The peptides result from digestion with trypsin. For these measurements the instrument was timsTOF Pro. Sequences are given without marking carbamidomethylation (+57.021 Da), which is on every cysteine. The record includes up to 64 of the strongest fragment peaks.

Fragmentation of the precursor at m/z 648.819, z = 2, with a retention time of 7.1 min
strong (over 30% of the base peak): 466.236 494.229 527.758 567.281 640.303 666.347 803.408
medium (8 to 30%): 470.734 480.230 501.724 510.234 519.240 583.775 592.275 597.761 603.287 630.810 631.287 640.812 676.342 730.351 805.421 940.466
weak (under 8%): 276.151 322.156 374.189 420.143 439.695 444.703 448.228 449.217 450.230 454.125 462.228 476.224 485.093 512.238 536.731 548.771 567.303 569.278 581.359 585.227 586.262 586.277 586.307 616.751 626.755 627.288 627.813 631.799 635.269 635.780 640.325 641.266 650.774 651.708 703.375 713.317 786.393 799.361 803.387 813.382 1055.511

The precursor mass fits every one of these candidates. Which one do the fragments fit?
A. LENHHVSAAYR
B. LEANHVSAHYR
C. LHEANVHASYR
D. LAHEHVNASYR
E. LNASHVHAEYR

A = LENHHVSAAYR. For the b and y ions, the match counts are 11 for A, 3 for B, 2 for C, 2 for D and 2 for E.

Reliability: very strong, 99%
What each peak is: 374.19 int(HHV), 462.23 y8-NH3^2, 466.24 a4, 470.73 y8^2, 476.22 b4-H2O, 480.23 b9^2, 494.23 b4, 519.24 y9-NH3^2, 527.76 y9^2, 567.28 y5, 592.28 y10^2, 603.29 a5, 631.29 b5, 640.30 precursor-NH3^2, 666.35 y6, 713.32 b6-NH3, 730.35 b6, 803.41 y7, 940.47 y8